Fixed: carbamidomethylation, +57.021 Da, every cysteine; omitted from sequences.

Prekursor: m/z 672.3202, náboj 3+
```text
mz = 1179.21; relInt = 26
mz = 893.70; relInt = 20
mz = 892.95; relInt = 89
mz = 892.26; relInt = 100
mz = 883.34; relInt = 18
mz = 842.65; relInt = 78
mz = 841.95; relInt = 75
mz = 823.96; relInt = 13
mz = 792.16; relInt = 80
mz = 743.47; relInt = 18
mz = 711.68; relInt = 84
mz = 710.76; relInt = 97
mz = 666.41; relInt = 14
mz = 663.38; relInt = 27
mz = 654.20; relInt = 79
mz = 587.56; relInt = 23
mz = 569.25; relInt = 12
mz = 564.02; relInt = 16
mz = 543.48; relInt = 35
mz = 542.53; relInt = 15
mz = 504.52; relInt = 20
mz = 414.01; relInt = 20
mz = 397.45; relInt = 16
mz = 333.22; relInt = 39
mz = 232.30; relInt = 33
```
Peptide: GLGGET(+79.97)EAALEAVAAYVTGR
Estimated probability: 90%
Chemical formula: C83H136N23O33P
Precursor error: -1.0 ppm
Intensity explained: 47%
Bonds covered: 5 of 19
Observed mass: 2013.939 Da
Residues the ladder does not order: G1-E5, T6-A14, A15-Y16, G19-R20
Marked peaks: y2+ = 232.30 | y3+ = 333.22 | b5+ = 414.01 | y6+ = 666.41 | b15++ or y14++ = 710.76 | b16-H3PO4++ = 743.47 | b16++ = 792.16 | b17++ = 841.95 | b18-H2O++ = 883.34 | b18++ = 892.26

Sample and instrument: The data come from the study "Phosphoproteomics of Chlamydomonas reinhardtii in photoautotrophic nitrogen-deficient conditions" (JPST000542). Experimental condition: organism: Chlamydomonas reinhardtii; material: cells; genotype: tar1-1 mutant; medium: photoautotrophic, nitrogen-deficient, air with 5% CO2. enzyme=trypsin. Instrument: LTQ Orbitrap. The fragment scans are low resolution (about ±0.5 m/z).